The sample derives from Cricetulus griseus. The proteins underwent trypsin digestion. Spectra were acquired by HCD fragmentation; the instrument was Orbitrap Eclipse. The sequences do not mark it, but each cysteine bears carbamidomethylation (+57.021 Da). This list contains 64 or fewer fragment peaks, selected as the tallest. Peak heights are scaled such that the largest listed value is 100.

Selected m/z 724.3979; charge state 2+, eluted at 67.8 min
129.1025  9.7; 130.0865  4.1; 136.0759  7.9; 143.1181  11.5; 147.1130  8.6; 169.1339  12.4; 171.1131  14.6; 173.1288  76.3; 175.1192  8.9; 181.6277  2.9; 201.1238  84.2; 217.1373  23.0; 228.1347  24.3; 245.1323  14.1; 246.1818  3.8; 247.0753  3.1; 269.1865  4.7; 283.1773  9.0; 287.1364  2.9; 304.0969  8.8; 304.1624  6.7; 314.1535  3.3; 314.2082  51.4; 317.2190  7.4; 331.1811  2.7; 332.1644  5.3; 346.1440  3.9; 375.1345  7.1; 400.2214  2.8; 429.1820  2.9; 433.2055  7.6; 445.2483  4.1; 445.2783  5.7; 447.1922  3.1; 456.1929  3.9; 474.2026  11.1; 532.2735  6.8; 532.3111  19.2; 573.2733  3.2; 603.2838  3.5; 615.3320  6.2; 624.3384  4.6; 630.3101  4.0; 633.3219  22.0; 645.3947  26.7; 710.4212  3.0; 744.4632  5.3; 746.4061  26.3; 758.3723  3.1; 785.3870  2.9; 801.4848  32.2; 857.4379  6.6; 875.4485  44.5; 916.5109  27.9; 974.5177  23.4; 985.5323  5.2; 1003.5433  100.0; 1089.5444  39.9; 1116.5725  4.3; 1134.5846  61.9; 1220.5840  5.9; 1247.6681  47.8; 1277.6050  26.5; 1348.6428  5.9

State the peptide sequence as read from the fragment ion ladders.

Precursor neutral mass is 1446.781 Da (m/z 724.3979, charge state 2+).

y ions, from the C-terminus, starting at water plus a proton (19.018):
y1 147.1130: +128.0952 = K
y2 246.1818: +99.0688 = V
y3 317.2190: +71.0372 = A
y4 445.2783: +128.0593 = Q
y5 532.3111: +87.0328 = S
y6 645.3947: +113.0836 = L/I
y7 744.4632: +99.0685 = V
y8 801.4848: +57.0216 = G
y9 916.5109: +115.0261 = D
y10 1003.5433: +87.0324 = S
y11 1134.5846: +131.0413 = M
y12 1247.6681: +113.0835 = L/I
Remainder from the last y ion to MH+: 200.12 = a gap that may be L/I + S, or T + V (this step gives no order)

b series | from N-terminus | start H+ (1.007):
b2 201.1238: +200.1165 = a gap that may be L/I + S, or T + V (this step gives no order)
b3 314.2082: +113.0844 = L/I
b4 445.2483: +131.0401 = M

These singly charged ions give only part of the sequence: [200.1165 Da]LMSDGVLSQAVK. I and L are not distinguished.

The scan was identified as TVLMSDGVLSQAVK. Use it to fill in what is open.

200.1165: TV, 200.116 by calculation
Its calculated mass is 1446.775 Da, and the precursor gives 1446.781.

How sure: 0.99
Fragment annotation:
1003.5433	y10
201.1238	b2
173.1288	a2
1134.5846	y11
314.2082	b3
1247.6681	y12
801.4848	y8
916.5109	y9
645.3947	y6
217.1373	internal LM-CO
532.3111	y5
245.1323	internal LM
129.1025	y1-H2O
147.1130	y1
317.2190	y3
615.3320	y12-H2O²⁺
445.2783	y4
332.1644	internal LMS
744.4632	y7
985.5323	y10-H2O
624.3384	y12²⁺
1116.5725	y11-H2O
130.0865	y1-NH3
445.2483	b4
246.1818	y2
314.1535	internal LMS-H2O
447.1922	internal LMSD
287.1364	internal SQA
785.3870	b8-H2O
400.2214	internal LSQA
Likely also present: VAGMDVELTVEER [z=2] - b2 171.1131, y1 175.1192, b3 228.1347, y2 304.1624, y3 433.2055, b5 474.2026, y4 532.2735, b6 573.2733, y5 633.3219, y6 746.4061, y7 875.4485, y8 974.5177, y9 1089.5444, y10 1220.5840, y11 1277.6050, y12 1348.6428